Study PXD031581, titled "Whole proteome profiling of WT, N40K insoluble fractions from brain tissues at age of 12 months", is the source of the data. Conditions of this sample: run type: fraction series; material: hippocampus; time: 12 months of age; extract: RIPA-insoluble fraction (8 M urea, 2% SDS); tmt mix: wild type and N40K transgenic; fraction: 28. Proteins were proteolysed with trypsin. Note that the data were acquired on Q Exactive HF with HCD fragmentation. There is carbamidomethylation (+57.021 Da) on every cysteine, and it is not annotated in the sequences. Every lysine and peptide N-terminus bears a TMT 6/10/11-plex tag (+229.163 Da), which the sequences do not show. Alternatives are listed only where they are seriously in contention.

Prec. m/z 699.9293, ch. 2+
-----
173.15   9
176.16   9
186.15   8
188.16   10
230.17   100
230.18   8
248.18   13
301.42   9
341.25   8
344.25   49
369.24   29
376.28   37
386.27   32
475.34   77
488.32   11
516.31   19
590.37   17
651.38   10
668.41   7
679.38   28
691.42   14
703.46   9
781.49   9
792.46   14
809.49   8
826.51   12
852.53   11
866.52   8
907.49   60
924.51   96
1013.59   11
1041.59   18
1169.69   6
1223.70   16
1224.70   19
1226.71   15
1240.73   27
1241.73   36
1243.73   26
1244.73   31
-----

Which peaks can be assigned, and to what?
{"y1": 376.28, "y2": 475.34, "y3": 590.37, "y4": 703.46, "y5": 866.52, "y6": 1013.59, "b1": 386.27, "b4": 809.49, "b5": 924.51, "b2-NH3": 516.31, "b3-NH3": 679.38, "b4-NH3": 792.46, "b5-NH3": 907.49, "a3": 668.41, "a4": 781.49, "parent-NH3²⁺": 691.42, "whole tag": 230.17}

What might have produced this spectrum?
RFYLDVK
Confidence in the match: 99%